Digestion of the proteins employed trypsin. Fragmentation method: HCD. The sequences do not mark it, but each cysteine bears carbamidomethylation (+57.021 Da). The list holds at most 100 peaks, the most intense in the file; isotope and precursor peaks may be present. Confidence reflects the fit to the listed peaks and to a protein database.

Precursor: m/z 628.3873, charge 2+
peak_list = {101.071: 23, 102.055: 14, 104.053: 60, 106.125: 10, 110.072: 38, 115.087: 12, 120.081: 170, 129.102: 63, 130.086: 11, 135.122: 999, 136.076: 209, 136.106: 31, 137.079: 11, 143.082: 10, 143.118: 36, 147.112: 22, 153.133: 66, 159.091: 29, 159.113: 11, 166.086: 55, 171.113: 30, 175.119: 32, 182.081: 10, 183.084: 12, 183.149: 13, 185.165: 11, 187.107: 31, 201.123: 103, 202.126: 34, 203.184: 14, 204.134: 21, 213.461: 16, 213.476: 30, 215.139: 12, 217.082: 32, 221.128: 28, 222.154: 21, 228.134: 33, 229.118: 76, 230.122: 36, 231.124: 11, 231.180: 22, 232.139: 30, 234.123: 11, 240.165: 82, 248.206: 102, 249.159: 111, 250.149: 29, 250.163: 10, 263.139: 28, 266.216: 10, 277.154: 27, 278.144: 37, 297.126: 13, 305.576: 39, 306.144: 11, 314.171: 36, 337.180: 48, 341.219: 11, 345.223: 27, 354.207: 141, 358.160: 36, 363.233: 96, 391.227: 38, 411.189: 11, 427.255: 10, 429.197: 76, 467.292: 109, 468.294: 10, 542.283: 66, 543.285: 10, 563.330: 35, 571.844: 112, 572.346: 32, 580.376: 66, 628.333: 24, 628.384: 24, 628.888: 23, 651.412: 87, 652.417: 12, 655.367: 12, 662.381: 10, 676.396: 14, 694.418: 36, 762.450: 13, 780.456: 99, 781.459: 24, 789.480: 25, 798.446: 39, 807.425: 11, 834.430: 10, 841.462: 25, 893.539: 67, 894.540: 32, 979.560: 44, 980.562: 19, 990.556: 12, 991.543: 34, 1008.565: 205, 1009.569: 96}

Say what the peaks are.
immonium E (102.06), y1-H2O (135.12), y1-NH3 (136.11), y1 (153.13), y2-H2O (222.15), b2-NH3 (231.18), y2 (240.17), b2 (248.21), int LEA (314.17), y3-NH3 (337.18), int LLN (341.22), b3-H2O (345.22), y3 (354.21), int DLE (358.16), b3 (363.23), int LEAL (427.26), int DLEA (429.20), y4 (467.29), y4 isotope (468.29), y10-NH3++ (563.33), y10++ (571.84), y10++ isotope (572.35), y5 (580.38), precursor++ (628.38), precursor++ isotope (628.89), y6 (651.41), y6 isotope (652.42), b6 (676.40), y7-H2O (762.45), y7 (780.46), y7 isotope (781.46), b7 (789.48), y8 (893.54), y8 isotope (894.54), y9-H2O (990.56), y9-NH3 (991.54), y9 (1008.57), y9 isotope (1009.57)

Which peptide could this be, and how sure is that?
LK[Label:13C(6)]DLEALLNSK[Label:13C(6)] - confident

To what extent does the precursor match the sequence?
The m/z calculates to 628.3866, so the error is +1.1 ppm.